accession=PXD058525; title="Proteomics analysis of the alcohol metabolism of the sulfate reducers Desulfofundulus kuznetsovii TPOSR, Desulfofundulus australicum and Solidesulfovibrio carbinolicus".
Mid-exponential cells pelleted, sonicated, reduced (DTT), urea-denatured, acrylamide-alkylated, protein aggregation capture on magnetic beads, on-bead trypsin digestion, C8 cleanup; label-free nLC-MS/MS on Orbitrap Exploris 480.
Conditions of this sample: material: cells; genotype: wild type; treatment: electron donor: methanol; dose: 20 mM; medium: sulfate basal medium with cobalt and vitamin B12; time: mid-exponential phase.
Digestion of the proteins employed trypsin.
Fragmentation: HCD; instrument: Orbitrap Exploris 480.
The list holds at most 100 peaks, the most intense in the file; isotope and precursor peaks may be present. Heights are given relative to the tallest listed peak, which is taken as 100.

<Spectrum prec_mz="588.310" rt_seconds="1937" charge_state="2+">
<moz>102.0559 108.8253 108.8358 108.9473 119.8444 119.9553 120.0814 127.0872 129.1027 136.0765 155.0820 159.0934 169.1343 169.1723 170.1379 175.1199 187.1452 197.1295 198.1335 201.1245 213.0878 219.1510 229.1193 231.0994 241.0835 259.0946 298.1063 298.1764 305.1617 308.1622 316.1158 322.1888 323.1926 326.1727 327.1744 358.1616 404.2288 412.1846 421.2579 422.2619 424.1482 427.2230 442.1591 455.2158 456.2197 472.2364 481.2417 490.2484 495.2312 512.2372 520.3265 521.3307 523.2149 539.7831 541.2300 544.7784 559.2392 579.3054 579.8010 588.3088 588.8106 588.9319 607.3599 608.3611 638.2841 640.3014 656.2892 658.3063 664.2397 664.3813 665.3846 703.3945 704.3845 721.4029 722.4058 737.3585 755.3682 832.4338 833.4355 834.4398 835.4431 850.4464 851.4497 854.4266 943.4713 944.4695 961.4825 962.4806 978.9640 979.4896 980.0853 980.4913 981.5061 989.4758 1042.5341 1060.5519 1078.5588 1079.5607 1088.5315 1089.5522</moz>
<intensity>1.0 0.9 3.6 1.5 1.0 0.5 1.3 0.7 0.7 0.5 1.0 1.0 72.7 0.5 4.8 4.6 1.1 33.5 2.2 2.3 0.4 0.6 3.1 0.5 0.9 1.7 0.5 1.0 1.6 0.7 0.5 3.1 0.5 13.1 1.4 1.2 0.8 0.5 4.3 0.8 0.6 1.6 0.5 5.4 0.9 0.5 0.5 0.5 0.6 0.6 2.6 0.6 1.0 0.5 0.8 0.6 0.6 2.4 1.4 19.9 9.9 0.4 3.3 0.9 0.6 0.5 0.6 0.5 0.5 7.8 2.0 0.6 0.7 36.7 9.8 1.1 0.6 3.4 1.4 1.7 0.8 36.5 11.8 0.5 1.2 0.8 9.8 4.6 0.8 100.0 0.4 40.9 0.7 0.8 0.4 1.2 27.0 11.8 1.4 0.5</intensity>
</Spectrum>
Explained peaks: 175.1199 is y1, 322.1888 is y2, 421.2579 is y3, 520.3265 is y4, 607.3599 is y5, 664.3813 is y6, 721.4029 is y7, 850.4464 is y8, 979.4896 is y9, 490.2484 is y9++, 1078.5588 is y10, 539.7831 is y10++, 197.1295 is b2, 326.1727 is b3, 455.2158 is b4, 512.2372 is b5, 656.2892 is b7, 755.3682 is b8, 854.4266 is b9, 305.1617 is y2-NH3, 404.2288 is y3-NH3, 703.3945 is y7-H2O, 832.4338 is y8-H2O, 961.4825 is y9-H2O, 481.2417 is y9-H2O++, 1060.5519 is y10-H2O, 308.1622 is b3-H2O, 638.2841 is b7-H2O, 169.1343 is a2, 298.1764 is a3, 427.2230 is a4, 579.3054 is parent-H2O++, 588.3088 is parent++, 201.1245 is int. VE-CO, 229.1193 is int. VE, 231.0994 is int. EE-CO, 241.0835 is int. EE-H2O, 259.0946 is int. EE, 298.1063 is int. EEG-H2O, 316.1158 is int. EEG, 358.1616 is int. VEE, 102.0559 is imm. E, 120.0814 is imm. F, 170.1379 is a2 isotope, 198.1335 is b2 isotope, 323.1926 is y2 isotope, 327.1744 is b3 isotope, 422.2619 is y3 isotope, 456.2197 is b4 isotope, 521.3307 is y4 isotope, 588.8106 is parent++ isotope, 608.3611 is y5 isotope, 665.3846 is y6 isotope, 722.4058 is y7 isotope, 833.4355 is y8-H2O isotope, 851.4497 is y8 isotope, 962.4806 is y9-H2O isotope, 980.4913 is y9 isotope, 1079.5607 is y10 isotope
Likeliest peptide: PVEEGGSVVFR (99%)
Calculated mass: 1174.5982 Da
Protein match: Hydrogenase (C3Y92_00580, A0A4P6HFE0)
Residues: 28-38
Specificity: one end was not made by the enzyme